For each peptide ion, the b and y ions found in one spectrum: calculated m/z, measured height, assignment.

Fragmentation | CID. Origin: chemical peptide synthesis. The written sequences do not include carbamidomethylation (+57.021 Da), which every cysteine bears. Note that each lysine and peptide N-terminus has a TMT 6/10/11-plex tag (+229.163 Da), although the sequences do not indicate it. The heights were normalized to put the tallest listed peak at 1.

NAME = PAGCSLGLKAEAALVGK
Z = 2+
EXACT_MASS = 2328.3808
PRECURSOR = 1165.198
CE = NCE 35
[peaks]
899.518 [1.000] (b(14)^2+)
842.976 [0.840] (b(13)^2+)
787.524 [0.590] (y(6))
1342.792 [0.580] (b(9))
1514.967 [0.540] (y(11))
1542.871 [0.540] (b(11))
949.053 [0.530] (b(15)^2+)
987.604 [0.520] (y(8))
433.297 [0.470] (y(2))
1798.030 [0.470] (b(14))
1897.098 [0.440] (b(15))
916.567 [0.350] (y(7))
771.939 [0.340] (b(11)^2+)
1344.861 [0.330] (y(9))
1684.946 [0.330] (b(13))
872.450 [0.310] (b(7))
985.534 [0.310] (b(8))
1613.909 [0.310] (b(12))
815.428 [0.270] (b(6))
807.458 [0.260] (b(12)^2+)
977.563 [0.250] (b(16)^2+)
1413.829 [0.250] (b(10))
757.987 [0.240] (y(11)^2+)
702.344 [0.230] (b(5))
645.450 [0.220] (y(4))
1932.135 [0.200] (y(15))
532.366 [0.190] (y(3))
1628.051 [0.180] (y(12))
716.487 [0.170] (y(5))
966.571 [0.160] (y(15)^2+)
376.276 [0.150] (y(1))
1715.083 [0.150] (y(13))
615.312 [0.140] (b(4))
1002.090 [0.130] (y(16)^2+)
858.045 [0.120] (y(13)^2+)
938.061 [0.100] (y(14)^2+)
1954.120 [0.100] (b(16))
671.899 [0.090] (b(9)^2+)
1457.946 [0.080] (y(10))
398.260 [0.070] (b(2))
814.529 [0.070] (y(12)^2+)
672.934 [0.060] (y(9)^2+)
707.418 [0.060] (b(10)^2+)
455.282 [0.040] (b(3))
729.476 [0.040] (y(10)^2+)
1875.114 [0.020] (y(14))

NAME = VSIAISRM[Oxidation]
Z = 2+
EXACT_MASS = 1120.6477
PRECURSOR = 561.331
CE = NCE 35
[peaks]
529.355 [1.000] (b(3))
478.808 [0.050] (b(7)^2+)
713.476 [0.020] (b(5))
793.424 [0.020] (y(7))
329.239 [0.010] (b(1))
600.392 [0.010] (b(4))
800.508 [0.010] (b(6))

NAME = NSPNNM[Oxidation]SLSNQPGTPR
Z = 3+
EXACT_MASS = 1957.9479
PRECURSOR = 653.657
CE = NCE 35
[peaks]
527.294 [1.000] (y(5))
272.172 [0.474] (y(2))
642.341 [0.404] (b(4))
528.298 [0.368] (b(3))
856.427 [0.316] (y(8))
1103.535 [0.175] (b(8))
769.395 [0.105] (y(7))
903.419 [0.105] (b(6))
1432.669 [0.105] (b(11))
373.219 [0.088] (y(3))
602.293 [0.070] (y(11)^2+)
430.241 [0.053] (y(4))
431.245 [0.053] (b(2))
716.336 [0.053] (y(13)^2+)
756.384 [0.053] (b(5))
428.717 [0.035] (y(8)^2+)
485.259 [0.035] (y(9)^2+)
969.511 [0.035] (y(9))
990.451 [0.035] (b(7))
1056.543 [0.035] (y(10))
328.180 [0.018] (y(6)^2+)
344.213 [0.018] (b(1))
385.201 [0.018] (y(7)^2+)
764.862 [0.018] (y(14)^2+)
1190.567 [0.018] (b(9))
1304.610 [0.018] (b(10))

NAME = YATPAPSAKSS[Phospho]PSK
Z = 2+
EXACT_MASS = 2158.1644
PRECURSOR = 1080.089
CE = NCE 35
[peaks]
560.361 [1.000] (y(3))
565.318 [0.650] (b(3))
733.408 [0.530] (b(5))
1594.861 [0.290] (y(11))
749.408 [0.240] (y(10)^2+)
883.976 [0.200] (y(13)^2+)
1426.771 [0.200] (y(9))
376.276 [0.190] (y(1))
1345.788 [0.190] (b(9))
464.271 [0.180] (b(2))
716.914 [0.170] (b(10)^2+)
797.934 [0.160] (y(11)^2+)
1497.808 [0.160] (y(10))
892.455 [0.140] (b(13)^2+)
988.530 [0.140] (b(8))
1329.718 [0.140] (y(8))
393.234 [0.130] (b(1))
1432.820 [0.120] (b(10))
917.493 [0.110] (b(7))
1766.945 [0.080] (y(13))
713.889 [0.070] (y(9)^2+)
1171.649 [0.070] (y(6))
814.391 [0.060] (y(5))
848.458 [0.060] (y(12)^2+)
1695.908 [0.060] (y(12))
673.398 [0.040] (b(9)^2+)
830.461 [0.040] (b(6))
463.308 [0.020] (y(2))
727.359 [0.020] (y(4))
1242.686 [0.020] (y(7))
1599.818 [0.020] (b(11))
800.413 [0.010] (b(11)^2+)

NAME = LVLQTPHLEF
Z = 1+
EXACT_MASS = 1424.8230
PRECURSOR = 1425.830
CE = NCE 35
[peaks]
784.513 [1.000] (b(5))
1260.751 [0.820] (b(9))
1018.625 [0.580] (b(7))
683.465 [0.560] (b(4))
1131.709 [0.520] (b(8))
555.407 [0.190] (b(3))
442.323 [0.140] (b(2))
642.325 [0.120] (y(5))
1083.583 [0.120] (y(9))
984.515 [0.100] (y(8))
545.272 [0.040] (y(4))
743.372 [0.030] (y(6))
881.566 [0.030] (b(6))
871.431 [0.020] (y(7))

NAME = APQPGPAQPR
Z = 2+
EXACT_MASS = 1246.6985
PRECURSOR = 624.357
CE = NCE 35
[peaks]
947.506 [1.000] (y(9))
722.394 [0.420] (y(7))
301.207 [0.340] (b(1))
526.319 [0.260] (b(3))
976.541 [0.140] (b(8))
474.257 [0.120] (y(9)^2+)
680.393 [0.070] (b(5))
272.172 [0.040] (y(2))
848.483 [0.040] (b(7))
568.320 [0.030] (y(5))
850.453 [0.020] (y(8))
361.701 [0.010] (y(7)^2+)
398.260 [0.010] (b(2))
400.230 [0.010] (y(3))
1073.594 [0.010] (b(9))

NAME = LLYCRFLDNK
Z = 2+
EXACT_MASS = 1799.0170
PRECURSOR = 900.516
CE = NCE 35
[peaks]
1310.713 [1.000] (b(8))
490.319 [0.660] (y(2))
655.860 [0.160] (b(8)^2+)
456.338 [0.050] (b(2))
376.276 [0.040] (y(1))
605.346 [0.040] (y(3))
865.498 [0.040] (y(5))
1195.686 [0.040] (b(7))
1344.693 [0.040] (y(8))
1457.777 [0.040] (y(9))
343.254 [0.030] (b(1))
619.402 [0.030] (b(3))
935.533 [0.030] (b(5))
1424.756 [0.030] (b(9))
718.430 [0.020] (y(4))
729.392 [0.020] (y(9)^2+)
1082.602 [0.020] (b(6))
1181.630 [0.020] (y(7))
591.319 [0.010] (y(7)^2+)
672.850 [0.010] (y(8)^2+)
712.882 [0.010] (b(9)^2+)
779.432 [0.010] (b(4))
1021.599 [0.010] (y(6))

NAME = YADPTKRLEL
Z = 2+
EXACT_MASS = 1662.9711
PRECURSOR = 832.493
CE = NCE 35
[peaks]
579.298 [1.000] (b(3))
1085.688 [1.000] (y(7))
543.348 [0.810] (y(7)^2+)
766.945 [0.300] (b(9)^2+)
464.271 [0.060] (b(2))
645.882 [0.060] (b(7)^2+)
702.424 [0.060] (b(8)^2+)
393.234 [0.040] (b(1))
1271.752 [0.040] (y(9))
777.398 [0.030] (b(5))
1200.715 [0.030] (y(8))
530.330 [0.020] (y(4))
600.861 [0.020] (y(8)^2+)
887.588 [0.010] (y(5))

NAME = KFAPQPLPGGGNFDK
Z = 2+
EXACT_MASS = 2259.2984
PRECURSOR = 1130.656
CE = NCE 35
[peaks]
1020.531 [1.000] (y(8))
1240.782 [0.710] (b(7))
1455.779 [0.600] (y(12))
805.534 [0.550] (b(3))
1230.668 [0.470] (y(10))
1030.645 [0.430] (b(5))
1885.037 [0.430] (b(14))
734.497 [0.310] (b(2))
587.428 [0.270] (b(1))
376.276 [0.220] (y(1))
943.022 [0.190] (b(14)^2+)
1673.885 [0.180] (y(14))
1526.816 [0.170] (y(13))
866.457 [0.070] (y(6))
923.478 [0.070] (y(7))
1451.877 [0.040] (b(10))
1508.899 [0.040] (b(11))
1622.942 [0.040] (b(12))
1770.010 [0.040] (b(13))
638.371 [0.030] (y(3))
752.414 [0.030] (y(4))
809.435 [0.030] (y(5))
902.586 [0.030] (b(4))
1394.856 [0.030] (b(9))
491.303 [0.020] (y(2))
885.509 [0.020] (b(13)^2+)
1358.727 [0.020] (y(11))
811.975 [0.010] (b(12)^2+)

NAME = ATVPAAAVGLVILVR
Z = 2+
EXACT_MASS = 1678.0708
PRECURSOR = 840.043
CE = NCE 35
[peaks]
1178.762 [1.000] (y(12))
1179.730 [0.480] (b(11))
501.323 [0.240] (b(3))
402.255 [0.200] (b(2))
1378.878 [0.110] (y(14))
301.207 [0.080] (b(1))
1277.830 [0.080] (y(13))
811.488 [0.060] (b(7))
939.635 [0.060] (y(9))
541.358 [0.050] (y(11)^2+)
769.529 [0.050] (y(7))
669.413 [0.040] (b(5))
740.450 [0.040] (b(6))
868.598 [0.040] (y(8))
967.577 [0.040] (b(9))
1010.672 [0.040] (y(10))
1081.709 [0.040] (y(11))
910.556 [0.030] (b(8))
500.355 [0.020] (y(4))
1080.661 [0.020] (b(10))
1292.814 [0.020] (b(12))
1504.966 [0.020] (b(14))
599.424 [0.010] (y(5))
712.508 [0.010] (y(6))
1405.898 [0.010] (b(13))

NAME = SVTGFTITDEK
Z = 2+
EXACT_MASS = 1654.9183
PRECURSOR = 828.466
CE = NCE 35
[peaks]
505.318 [1.000] (y(2))
1151.615 [0.950] (b(9))
721.408 [0.720] (b(5))
935.540 [0.520] (b(7))
1240.662 [0.350] (y(9))
1139.615 [0.310] (y(8))
376.276 [0.220] (y(1))
416.271 [0.180] (b(2))
1280.657 [0.180] (b(10))
317.202 [0.160] (b(1))
517.318 [0.160] (b(3))
574.340 [0.160] (b(4))
620.345 [0.160] (y(3))
1082.593 [0.120] (y(7))
1339.731 [0.110] (y(10))
1036.588 [0.090] (b(8))
834.477 [0.080] (y(5))

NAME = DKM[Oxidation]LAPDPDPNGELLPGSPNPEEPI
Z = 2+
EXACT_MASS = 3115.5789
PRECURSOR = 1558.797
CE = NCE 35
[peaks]
1036.495 [1.000] (y(10))
1245.691 [0.980] (b(7))
1457.771 [0.870] (b(9))
1659.822 [0.310] (y(16))
1871.902 [0.310] (y(18))
1033.612 [0.260] (b(5))
1444.723 [0.170] (b(23)^2+)
795.388 [0.120] (y(7))
1149.579 [0.100] (y(11))
1267.154 [0.100] (b(20)^2+)
1968.015 [0.100] (b(14))
1854.931 [0.080] (b(13))
962.575 [0.070] (b(4))
1041.053 [0.060] (b(15)^2+)
1448.727 [0.050] (y(14))
584.293 [0.040] (y(5))
1380.202 [0.040] (b(22)^2+)
1161.606 [0.030] (b(18)^2+)
1262.663 [0.030] (y(12))
1668.867 [0.030] (b(11))
702.455 [0.020] (b(2))
849.490 [0.020] (b(3))
882.420 [0.020] (y(8))
939.442 [0.020] (y(9))
984.511 [0.020] (b(14)^2+)
927.969 [0.010] (b(13)^2+)
1130.664 [0.010] (b(6))
1342.744 [0.010] (b(8))
1493.249 [0.010] (b(24)^2+)
1725.888 [0.010] (b(12))